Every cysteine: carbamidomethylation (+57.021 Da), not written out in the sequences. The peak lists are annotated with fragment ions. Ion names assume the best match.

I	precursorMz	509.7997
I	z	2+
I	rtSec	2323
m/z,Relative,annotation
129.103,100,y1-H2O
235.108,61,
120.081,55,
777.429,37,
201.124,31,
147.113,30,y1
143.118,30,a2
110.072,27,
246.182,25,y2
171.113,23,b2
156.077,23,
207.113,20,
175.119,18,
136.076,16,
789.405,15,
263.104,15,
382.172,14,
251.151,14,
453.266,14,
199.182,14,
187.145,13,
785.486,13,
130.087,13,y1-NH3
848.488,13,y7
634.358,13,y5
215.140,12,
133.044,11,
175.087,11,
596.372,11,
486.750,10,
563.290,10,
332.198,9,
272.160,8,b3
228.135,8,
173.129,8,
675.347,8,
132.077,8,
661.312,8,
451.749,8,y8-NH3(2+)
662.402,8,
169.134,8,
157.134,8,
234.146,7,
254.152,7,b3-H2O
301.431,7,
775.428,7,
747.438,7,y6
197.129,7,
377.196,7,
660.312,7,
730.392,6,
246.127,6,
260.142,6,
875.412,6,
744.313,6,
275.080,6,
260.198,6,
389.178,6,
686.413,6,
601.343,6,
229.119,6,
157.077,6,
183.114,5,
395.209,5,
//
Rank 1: VATLGIW[+31.9898]VK
Posterior probability: 85%
Modifications: dioxidation on W7
Molecular formula: C48H79N11O13
Theoretical neutral mass: 1017.5859 Da
Source protein: Uncharacterized protein LOC767682 (sb:cb283, Q08CQ0)
Observed mass: 1017.585 Da

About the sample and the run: Taxon: Danio rerio. Sample details: material: gastrointestinal tract. Proteins were cut into peptides with trypsin. MS/MS on Q Exactive HF, fragmentation by HCD.